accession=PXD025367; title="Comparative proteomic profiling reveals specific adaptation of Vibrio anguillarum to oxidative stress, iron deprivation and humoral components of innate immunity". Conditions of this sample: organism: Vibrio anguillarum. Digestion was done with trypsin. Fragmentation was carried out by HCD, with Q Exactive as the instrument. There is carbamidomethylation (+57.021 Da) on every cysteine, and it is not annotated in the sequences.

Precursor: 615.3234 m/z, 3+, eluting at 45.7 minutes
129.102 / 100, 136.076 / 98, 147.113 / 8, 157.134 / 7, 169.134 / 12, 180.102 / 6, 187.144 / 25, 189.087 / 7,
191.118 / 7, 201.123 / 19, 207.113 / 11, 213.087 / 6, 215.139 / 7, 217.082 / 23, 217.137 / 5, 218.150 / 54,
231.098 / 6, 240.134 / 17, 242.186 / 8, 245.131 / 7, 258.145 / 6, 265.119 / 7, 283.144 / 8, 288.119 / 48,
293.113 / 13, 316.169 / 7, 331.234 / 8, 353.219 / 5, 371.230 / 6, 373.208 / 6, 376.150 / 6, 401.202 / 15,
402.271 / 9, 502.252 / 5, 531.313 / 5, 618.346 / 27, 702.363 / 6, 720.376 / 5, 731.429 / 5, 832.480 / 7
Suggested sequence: EKLMAFYETISQ(+0.98)AIKA - 99%
Modifications: deamidation on Q12; Molecular formula: C84H134N18O26S; Calculated mass: 1842.9437 Da; Explained intensity: 73%; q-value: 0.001; Measured neutral mass: 1842.948 Da; Order not shown by the fragments: E1-K2, M4-F6, Y7-E8, K15-A16
Fragment annotation:
ion	m/z
imm. Y	136.076
internal TI-CO	187.144
internal SQ(+0.98)-CO	189.087
y2-NH3	201.123
internal ET-H2O	213.087
internal TI	215.139
internal SQ(+0.98)	217.082
internal LM-CO	217.137
y2	218.150
internal ET	231.098
b2-H2O	240.134
internal KL	242.186
internal LM	245.131
b2	258.145
internal YE-CO	265.119
internal SQ(+0.98)A	288.119
internal YE	293.113
internal LMA	316.169
y3	331.234
b3-H2O	353.219
b3	371.230
internal ISQ(+0.98)A	401.202
y4	402.271
y5	531.313
y6	618.346
b6-H2O	702.363
b6	720.376
y7	731.429
y8	832.480